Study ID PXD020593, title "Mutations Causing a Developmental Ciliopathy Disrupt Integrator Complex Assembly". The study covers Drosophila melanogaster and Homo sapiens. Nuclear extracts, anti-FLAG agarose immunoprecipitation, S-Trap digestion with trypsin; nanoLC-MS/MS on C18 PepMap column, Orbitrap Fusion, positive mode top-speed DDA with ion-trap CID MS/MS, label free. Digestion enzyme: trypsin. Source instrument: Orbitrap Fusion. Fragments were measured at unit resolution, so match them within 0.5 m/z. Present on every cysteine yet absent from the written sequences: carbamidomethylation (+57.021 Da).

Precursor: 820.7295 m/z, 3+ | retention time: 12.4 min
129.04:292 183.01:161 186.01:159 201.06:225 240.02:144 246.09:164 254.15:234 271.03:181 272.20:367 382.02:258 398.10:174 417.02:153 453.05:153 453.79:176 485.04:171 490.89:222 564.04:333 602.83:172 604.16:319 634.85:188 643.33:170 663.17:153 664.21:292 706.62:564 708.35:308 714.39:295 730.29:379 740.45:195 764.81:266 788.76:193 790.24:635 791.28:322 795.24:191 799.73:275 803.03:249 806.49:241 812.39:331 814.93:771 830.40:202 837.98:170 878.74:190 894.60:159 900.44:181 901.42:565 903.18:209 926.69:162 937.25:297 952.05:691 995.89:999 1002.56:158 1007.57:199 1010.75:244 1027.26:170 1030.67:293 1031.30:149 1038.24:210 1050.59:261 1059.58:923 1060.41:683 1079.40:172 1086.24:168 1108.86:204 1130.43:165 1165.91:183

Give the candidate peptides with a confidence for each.
  EAAAGASTTAEQKPNKDPFEGQGR [very strong, 99%]

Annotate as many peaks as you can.
y4 417.02
y7 790.24
y16 2+ 901.42
y17 2+ 952.05
y18 2+ 995.89
y18 3+ 664.21
y19 2+ 1031.30
y20 2+ 1059.58
b2 201.06
b3 272.20
b15 2+ 714.39
b2-H2O 183.01
b3-H2O 254.15
y22 2+ or y10-NH3 1130.43
precursor-H2O 3+ 814.93
y7 M+1 791.28

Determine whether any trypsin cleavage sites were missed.
1 missed: after K16.